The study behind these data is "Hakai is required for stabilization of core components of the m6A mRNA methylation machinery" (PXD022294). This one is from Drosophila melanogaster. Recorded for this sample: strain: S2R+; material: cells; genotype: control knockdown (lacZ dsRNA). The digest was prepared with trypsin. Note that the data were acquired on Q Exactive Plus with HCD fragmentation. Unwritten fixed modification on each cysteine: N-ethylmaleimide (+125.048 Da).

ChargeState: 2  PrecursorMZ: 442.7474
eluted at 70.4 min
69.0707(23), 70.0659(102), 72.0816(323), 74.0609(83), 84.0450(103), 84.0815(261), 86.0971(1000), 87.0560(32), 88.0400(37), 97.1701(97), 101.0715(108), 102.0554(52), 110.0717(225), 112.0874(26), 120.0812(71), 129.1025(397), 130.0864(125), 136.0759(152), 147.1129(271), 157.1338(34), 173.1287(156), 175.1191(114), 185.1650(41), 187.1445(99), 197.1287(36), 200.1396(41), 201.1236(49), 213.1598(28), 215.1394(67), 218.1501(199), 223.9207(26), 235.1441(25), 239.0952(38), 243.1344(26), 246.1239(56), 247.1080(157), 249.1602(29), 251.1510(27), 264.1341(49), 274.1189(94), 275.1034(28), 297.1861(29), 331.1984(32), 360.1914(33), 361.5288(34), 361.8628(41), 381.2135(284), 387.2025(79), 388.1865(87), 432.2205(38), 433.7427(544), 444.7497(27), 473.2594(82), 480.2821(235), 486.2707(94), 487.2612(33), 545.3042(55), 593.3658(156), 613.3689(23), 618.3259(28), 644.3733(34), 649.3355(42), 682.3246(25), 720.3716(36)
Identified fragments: 86.10: Imm-L/I, 433.74: parent-H2O^2+, 129.10: y1-H2O, 72.08: Imm-V, 381.21: y3, 147.11: y1, 84.08: Imm-K-NH3, 480.28: y4, 218.15: y2, 593.37: y5, 136.08: Imm-Y, 130.09: y1-NH3, 101.07: a1, 84.05: Imm-Q-NH3, 274.12: b2-H2O, 486.27: b4-H2O, 388.19: b3-NH3, 387.20: b3-H2O, 201.12: y2-NH3, 264.13: a2, 649.34: b5-H2O, 185.17: int IV-CO, 200.14: y2-H2O, 720.37: b6-H2O, 297.19: y5^2+, 213.16: int IV, 275.10: b2-NH3
Top hit: QYIVYAK
Posterior probability: 99%
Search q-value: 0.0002
Protein: DNA replication licensing factor Mcm2 (Mcm2, P49735)
Residues: 699-705
Order taken from the database: Q1-Y2